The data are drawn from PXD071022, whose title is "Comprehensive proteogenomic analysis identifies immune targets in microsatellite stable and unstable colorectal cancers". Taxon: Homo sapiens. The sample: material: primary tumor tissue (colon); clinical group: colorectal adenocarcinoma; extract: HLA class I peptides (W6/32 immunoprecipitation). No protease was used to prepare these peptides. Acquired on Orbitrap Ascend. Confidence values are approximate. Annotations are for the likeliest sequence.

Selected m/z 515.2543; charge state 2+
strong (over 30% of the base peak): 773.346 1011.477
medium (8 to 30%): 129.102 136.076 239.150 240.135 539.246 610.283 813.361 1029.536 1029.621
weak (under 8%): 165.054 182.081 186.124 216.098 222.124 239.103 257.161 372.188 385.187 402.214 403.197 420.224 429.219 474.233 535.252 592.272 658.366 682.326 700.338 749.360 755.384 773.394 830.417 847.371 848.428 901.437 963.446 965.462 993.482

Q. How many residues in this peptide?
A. Length: 9 residues.

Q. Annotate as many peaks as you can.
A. 773.346 -> y7 | 610.283 -> y6 | 539.246 -> y5 | 239.150 -> b2-18 | 240.135 -> b2-17 | 136.076 -> Y immonium | 901.437 -> y8 | 403.197 -> b3-17 | 182.081 -> y1 | 773.394 -> b7-18 | 186.124 -> int GK | 474.233 -> b4-17 | 420.224 -> b3 | 848.428 -> b8 | 830.417 -> b8-18 | 592.272 -> y6-18 | 239.103 -> y2 | 658.366 -> b6-18 | 372.188 -> int AGKD | 257.161 -> b2 | 402.214 -> b3-18

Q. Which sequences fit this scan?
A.
- QKYAGKDGY (prob. 0.99)
Probably co-isolated: SQGRPSSM(ox)Y, charge 2, m/z 514.73; its peaks: 216.098 -> b2 | 429.219 -> b4 | 700.338 -> b7 | 813.361 -> y7 | 847.371 -> b8